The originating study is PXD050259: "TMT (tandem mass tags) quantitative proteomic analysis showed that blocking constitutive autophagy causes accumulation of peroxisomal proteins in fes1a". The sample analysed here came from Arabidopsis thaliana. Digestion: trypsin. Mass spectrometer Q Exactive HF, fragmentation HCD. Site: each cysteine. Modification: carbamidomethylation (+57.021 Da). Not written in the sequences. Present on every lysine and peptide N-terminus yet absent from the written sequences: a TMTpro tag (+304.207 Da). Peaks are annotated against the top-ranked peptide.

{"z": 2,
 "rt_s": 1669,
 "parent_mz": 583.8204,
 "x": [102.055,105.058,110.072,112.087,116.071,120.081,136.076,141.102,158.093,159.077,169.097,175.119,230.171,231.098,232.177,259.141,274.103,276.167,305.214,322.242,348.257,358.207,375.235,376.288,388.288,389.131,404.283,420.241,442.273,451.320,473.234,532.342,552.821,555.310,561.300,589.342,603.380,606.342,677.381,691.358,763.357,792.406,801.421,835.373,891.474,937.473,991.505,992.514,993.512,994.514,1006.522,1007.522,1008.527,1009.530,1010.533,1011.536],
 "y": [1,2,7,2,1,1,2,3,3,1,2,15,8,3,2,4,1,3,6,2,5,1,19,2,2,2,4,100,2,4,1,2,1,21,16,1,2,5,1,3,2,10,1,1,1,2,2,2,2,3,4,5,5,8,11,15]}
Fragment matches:
mz,ion
175.119,y1
276.167,y2
375.235,y3
561.300,y5
763.357,y7
404.283,b1
606.342,b3
677.381,b4
792.406,b5
891.474,b6
992.514,b7
158.093,y1-NH3
259.141,y2-NH3
358.207,y3-NH3
473.234,y4-NH3
376.288,a1
274.103,internal-SDA
389.131,internal-SDAD
112.087,imm(R-NH3)
305.214,whole tag
993.512,b7 M+1
Match: VSDADVTR
Conf.: 99%
Other contenders: none
PTMs: only the fixed ones
Elemental formula: C42[13C]7H84N12[15N]2O18
Explained intensity: 30%
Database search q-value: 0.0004
Precursor neutral mass: 1165.626 Da
Order not fixed by the main ion series: S2-D3